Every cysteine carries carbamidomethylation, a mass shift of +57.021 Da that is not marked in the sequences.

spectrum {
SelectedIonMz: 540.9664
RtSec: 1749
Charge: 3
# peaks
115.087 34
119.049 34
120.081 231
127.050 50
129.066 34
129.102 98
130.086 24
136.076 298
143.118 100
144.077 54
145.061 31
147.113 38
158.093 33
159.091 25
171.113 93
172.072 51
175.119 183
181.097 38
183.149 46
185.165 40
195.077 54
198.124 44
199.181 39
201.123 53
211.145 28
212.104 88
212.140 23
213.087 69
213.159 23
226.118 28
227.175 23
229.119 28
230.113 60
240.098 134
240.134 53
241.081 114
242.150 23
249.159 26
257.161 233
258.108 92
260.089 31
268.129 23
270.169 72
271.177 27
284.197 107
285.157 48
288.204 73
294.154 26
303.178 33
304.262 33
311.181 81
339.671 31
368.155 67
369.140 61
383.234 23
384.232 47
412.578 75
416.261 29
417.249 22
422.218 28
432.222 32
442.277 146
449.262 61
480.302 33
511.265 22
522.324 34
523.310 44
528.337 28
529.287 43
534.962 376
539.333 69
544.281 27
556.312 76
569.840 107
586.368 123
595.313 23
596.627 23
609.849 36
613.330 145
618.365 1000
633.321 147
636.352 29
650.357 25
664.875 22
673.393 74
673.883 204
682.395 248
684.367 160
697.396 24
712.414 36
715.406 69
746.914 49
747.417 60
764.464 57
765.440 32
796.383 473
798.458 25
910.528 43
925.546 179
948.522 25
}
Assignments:
internal-GL-CO: 143.118
y1-NH3: 158.093
internal-GL: 171.113
y1: 175.119
internal-PL-CO: 183.149
internal-QP-CO: 198.124
internal-PL: 211.145
internal-QP: 226.118
a2: 230.113
b2-H2O: 240.098
b2-NH3: 241.081
internal-LQ: 242.150
b2: 258.108
y2-NH3: 271.177
y2: 288.204
internal-PGR: 311.181
b6-H2O++: 339.671
b3-H2O: 368.155
b3-NH3: 369.140
y11+++: 412.578
y3: 416.261
parent-H2O+++: 534.962
y10++: 569.840
y5: 586.368
y11-NH3++: 609.849
y11++: 618.365
internal-PGRPLE: 650.357
y12-H2O++: 673.393
y12-NH3++: 673.883
y12++: 682.395
y6-H2O: 697.396
y6: 715.406
y13++: 746.914
y13++ iso1: 747.417
y8: 925.546
Peptide call: QEQPGRPLEGLQIR - 0.99
Mods: none
Molecular formula: C69H117N23O22
Monoisotopic mass: 1619.8744 Da
Share of listed intensity explained: 49%
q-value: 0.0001
Order not shown by the fragments: G5-R6, P7-L8, G10-L11

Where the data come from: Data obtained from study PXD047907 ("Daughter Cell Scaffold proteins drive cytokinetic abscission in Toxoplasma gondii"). Sample organism: Toxoplasma gondii GT1. The study characterises Daughter Cell Scaffold proteins (DCS1, DCS2, PP2A-B2/DCS3) needed for cytokinetic abscission in Toxoplasma gondii tachyzoites. HA-tagged auxin-degradable strains and the parental Tir1 strain were used in anti-HA co-immunoprecipitations, with input and bound fractions analysed by mass spectrometry to find interacting partners. Recorded for this sample: material: tachyzoites. Digestion of the proteins employed trypsin. MS instrument: Q Exactive.